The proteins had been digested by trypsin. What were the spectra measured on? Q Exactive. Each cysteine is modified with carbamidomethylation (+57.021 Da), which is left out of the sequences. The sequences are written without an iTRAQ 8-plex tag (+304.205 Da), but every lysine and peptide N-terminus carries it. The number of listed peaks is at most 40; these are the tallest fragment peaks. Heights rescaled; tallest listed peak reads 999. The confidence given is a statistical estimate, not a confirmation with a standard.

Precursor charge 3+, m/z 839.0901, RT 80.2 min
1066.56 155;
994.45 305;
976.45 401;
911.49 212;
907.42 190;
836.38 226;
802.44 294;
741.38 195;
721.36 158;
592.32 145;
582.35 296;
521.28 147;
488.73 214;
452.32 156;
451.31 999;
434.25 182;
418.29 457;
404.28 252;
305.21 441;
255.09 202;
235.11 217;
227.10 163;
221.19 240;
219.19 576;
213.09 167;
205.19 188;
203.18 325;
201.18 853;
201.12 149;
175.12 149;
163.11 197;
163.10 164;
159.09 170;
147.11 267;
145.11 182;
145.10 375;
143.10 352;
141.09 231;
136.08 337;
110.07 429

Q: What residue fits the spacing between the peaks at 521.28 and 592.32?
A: The difference is 71.04, which corresponds to alanine (A), residue mass 71.04.

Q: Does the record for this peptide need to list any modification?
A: None to report.

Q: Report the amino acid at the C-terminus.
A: Lysine [K].

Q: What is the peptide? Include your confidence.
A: SEAEDASLLSFMQGYMK - very strong

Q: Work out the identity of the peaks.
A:
* 451.31 = y1
* 582.35 = y2
* 802.44 = y4
* 521.28 = b2
* 592.32 = b3
* 721.36 = b4
* 836.38 = b5
* 907.42 = b6
* 994.45 = b7
* 976.45 = b7-H2O
* 136.08 = imm(Y)
* 305.21 = intact tag